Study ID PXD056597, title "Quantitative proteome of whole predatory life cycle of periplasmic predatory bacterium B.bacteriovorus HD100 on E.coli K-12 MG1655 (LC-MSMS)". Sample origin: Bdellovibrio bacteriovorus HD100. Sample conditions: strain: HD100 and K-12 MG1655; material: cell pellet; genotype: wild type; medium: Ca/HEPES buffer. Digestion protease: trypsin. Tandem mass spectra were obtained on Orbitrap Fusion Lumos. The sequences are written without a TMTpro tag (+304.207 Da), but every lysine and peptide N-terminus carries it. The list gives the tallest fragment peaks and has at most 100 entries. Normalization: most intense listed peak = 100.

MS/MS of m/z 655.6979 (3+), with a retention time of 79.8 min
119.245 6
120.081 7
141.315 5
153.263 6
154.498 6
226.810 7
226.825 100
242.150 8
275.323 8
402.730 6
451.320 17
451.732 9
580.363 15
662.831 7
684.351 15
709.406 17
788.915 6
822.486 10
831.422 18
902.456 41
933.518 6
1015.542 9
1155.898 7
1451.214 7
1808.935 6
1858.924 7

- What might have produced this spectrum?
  {"YSEFALQLEEK": "99%"}

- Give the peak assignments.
  120.081	immonium F
242.150	int. LQ
451.320	y1
580.363	y2
684.351	b3
709.406	y3
822.486	y4
831.422	b4
902.456	b5
933.518	y5-17
1015.542	b6

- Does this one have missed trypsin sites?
  None present.

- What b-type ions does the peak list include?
  b3, b4, b5 and b6.